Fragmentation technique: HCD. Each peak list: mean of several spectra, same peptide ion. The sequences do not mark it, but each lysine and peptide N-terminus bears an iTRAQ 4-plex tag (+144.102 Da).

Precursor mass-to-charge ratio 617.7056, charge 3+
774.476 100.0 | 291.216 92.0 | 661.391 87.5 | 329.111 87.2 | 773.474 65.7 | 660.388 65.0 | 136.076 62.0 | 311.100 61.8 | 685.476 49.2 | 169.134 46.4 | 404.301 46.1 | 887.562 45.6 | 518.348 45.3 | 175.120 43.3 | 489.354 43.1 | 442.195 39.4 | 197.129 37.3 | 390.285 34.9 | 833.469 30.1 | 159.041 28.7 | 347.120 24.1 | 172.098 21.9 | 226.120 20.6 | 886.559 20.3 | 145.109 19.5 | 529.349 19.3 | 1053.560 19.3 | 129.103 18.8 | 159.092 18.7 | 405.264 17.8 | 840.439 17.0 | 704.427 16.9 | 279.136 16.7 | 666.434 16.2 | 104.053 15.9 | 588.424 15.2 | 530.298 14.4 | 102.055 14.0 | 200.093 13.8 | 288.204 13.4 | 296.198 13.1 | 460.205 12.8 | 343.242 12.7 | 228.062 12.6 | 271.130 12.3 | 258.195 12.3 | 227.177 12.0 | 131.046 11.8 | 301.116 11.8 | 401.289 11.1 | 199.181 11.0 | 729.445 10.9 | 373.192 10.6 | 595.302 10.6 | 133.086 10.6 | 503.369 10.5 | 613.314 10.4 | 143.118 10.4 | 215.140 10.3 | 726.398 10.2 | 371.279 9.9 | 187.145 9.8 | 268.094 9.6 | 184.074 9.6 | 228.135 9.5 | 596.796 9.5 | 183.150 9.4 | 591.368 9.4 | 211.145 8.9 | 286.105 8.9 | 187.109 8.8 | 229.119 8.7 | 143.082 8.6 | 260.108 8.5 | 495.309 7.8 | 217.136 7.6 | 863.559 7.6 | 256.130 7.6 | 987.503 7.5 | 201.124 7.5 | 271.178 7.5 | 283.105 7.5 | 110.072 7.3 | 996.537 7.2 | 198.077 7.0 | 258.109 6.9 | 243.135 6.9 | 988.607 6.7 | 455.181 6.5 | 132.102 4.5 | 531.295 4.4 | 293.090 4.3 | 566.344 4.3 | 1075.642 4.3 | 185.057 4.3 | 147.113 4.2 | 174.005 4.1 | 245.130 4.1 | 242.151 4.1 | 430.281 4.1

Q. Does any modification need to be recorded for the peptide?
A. No reportable modification.

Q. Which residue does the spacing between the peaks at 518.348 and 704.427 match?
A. The gap amounts to 186.079; the matching residue is tryptophan (W) at residue mass 186.079.

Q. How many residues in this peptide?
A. The peptide is 13 residues long.

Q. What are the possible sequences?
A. IFIWEYGLPVVVK
Certainty: 99%

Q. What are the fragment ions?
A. {"291.216": "y1", "136.076": "Imm-Y", "685.476": "y5", "518.348": "b3", "489.354": "y3", "390.285": "y2", "833.469": "b5", "145.109": "whole tag", "1053.560": "b7", "159.092": "Imm-W", "405.264": "b2", "704.427": "b4", "588.424": "y4", "102.055": "Imm-E", "296.198": "internal-PVV", "343.242": "y5++", "258.195": "b1", "996.537": "b6"}

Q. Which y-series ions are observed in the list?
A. y1, y2, y3, y4 and y5.